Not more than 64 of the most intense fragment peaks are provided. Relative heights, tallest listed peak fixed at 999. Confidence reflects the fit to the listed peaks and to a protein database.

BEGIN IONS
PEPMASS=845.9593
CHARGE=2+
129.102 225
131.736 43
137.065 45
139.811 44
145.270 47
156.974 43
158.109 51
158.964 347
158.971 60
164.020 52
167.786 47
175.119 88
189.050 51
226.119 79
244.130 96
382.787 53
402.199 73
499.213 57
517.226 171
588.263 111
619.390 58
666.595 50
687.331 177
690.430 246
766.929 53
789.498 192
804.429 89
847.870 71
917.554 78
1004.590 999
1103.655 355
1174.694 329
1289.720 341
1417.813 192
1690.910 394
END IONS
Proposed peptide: ASDKDAVSQVAAFLLR (high, 99%)
Modifications: none | Formula: C74H123N21O24 | Intensity explained: 74% | Bond coverage: 11 of 15 | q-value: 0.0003 | Measured neutral mass: 1689.904 Da | Order taken from the database: A1-S2, A12-L15
Peak assignments: y1 (175.119) | int DK (244.130) | b4 (402.199) | b5-H2O (499.213) | b5 (517.226) | b6 (588.263) | y5 (619.390) | b7 (687.331) | y6 (690.430) | y14^2+ (766.929) | y7 (789.498) | y8 (917.554) | y9 (1004.590) | y10 (1103.655) | y11 (1174.694) | y12 (1289.720) | y13 (1417.813) | precursor (1690.910)

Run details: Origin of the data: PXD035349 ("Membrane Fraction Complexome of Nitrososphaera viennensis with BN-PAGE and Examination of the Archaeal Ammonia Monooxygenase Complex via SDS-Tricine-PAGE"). The material is from Nitrososphaera viennensis EN76. Conditions of this sample: strain: EN76; material: membrane fraction; medium: freshwater medium with ammonium chloride and pyruvate; setting: continuous bioreactor culture; extract: n-dodecyl-beta-D-maltoside solubilised membrane proteins, gel bands. The digest was prepared with trypsin. The instrument was Q Exactive HF. Processing: isotope clusters collapsed and converted to charge 1; other peaks left as measured.